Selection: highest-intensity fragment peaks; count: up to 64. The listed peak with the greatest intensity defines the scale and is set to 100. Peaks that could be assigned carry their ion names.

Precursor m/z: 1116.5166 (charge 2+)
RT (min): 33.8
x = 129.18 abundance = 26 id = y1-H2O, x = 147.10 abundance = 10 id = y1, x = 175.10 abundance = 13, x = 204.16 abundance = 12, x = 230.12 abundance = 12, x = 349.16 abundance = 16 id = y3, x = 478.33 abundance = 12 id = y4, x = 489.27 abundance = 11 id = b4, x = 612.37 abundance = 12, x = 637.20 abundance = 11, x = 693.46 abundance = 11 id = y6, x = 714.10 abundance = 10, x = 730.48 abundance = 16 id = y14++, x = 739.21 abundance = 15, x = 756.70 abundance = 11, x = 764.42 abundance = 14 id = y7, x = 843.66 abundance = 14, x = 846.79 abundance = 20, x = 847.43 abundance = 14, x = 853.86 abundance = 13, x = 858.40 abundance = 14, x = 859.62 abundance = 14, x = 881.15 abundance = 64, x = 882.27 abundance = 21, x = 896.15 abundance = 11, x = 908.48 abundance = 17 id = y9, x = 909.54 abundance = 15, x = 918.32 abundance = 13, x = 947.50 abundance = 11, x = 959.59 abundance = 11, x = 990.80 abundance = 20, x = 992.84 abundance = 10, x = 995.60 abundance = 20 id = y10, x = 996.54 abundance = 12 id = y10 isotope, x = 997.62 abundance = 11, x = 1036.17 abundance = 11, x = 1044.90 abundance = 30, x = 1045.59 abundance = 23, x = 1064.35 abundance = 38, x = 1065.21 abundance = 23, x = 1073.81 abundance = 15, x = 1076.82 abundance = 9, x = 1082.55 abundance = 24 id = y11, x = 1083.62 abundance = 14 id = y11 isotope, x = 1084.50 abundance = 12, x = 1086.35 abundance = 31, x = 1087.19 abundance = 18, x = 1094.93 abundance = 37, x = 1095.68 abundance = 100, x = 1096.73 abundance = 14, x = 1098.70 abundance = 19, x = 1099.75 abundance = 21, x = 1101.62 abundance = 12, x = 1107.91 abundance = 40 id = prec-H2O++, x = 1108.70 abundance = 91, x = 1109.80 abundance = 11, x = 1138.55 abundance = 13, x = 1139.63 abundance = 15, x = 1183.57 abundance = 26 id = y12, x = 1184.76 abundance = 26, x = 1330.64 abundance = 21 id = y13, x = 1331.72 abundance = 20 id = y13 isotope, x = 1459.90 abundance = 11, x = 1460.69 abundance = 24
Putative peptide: (carb)-TKSENGLEFTSSGSANTETTK [very weak, 30%]; TK(carb)SENGLEFTSSGSANTETTK [very weak, 5%]
The doubt is over which residue is modified.
Precursor neutral mass: 2231.019 Da

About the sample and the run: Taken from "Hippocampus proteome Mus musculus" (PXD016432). The sample was obtained from Mus musculus. The sample was digested using trypsin. Acquisition details: instrument Orbitrap Fusion ETD, fragmentation HCD. Fragment m/z values are accurate only to about 0.5.